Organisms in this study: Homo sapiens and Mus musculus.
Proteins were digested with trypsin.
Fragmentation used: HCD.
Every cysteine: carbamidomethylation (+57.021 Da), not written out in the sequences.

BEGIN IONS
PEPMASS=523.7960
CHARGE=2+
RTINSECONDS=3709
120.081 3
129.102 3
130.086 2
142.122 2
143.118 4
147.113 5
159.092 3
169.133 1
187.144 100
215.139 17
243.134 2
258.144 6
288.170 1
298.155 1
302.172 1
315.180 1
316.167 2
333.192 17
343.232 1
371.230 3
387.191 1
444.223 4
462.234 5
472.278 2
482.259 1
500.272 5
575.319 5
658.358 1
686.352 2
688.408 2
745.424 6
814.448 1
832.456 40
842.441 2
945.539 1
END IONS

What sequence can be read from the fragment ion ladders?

A precursor at m/z 523.7960 with charge 2+ means a neutral mass of 1045.577 Da.

Starting from water plus a proton (19.018), the y series reads from the C-terminus:
y1 147.113: +128.095 = K
y2 333.192: +186.079 = W
y3 462.234: +129.042 = E
y4 575.319: +113.085 = L/I
y5 688.408: +113.089 = L/I
y6 745.424: +57.016 = G
y7 832.456: +87.032 = S
y8 945.539: +113.083 = L/I
Intact peptide (MH+) less the final y ion: 101.05 = T

b ions, from the N-terminus, starting at a proton (1.007):
b2 215.139: +214.132 = a gap, perhaps L/I + T
b3 302.172: +87.033 = S
b5 472.278: +170.106 = a gap, perhaps A + V, or G + L/I

The sequence assigned to this spectrum is TLSGLLEWK, and its computed mass is 1045.581 Da. The masses do not tell L from I, so that choice is not read from the ladders.

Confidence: almost certain
Peak assignments:
187.144 → a2
832.456 → y7
333.192 → y2
215.139 → b2
258.144 → internal-LSG
745.424 → y6
575.319 → y4
462.234 → y3
147.113 → y1
444.223 → y3-H2O
129.102 → y1-H2O
371.230 → internal-LSGL
159.092 → immonium W
243.134 → internal-LE
130.086 → y1-NH3
472.278 → b5
688.408 → y5
316.167 → y2-NH3
945.539 → y8
814.448 → y7-H2O
302.172 → b3
315.180 → y2-H2O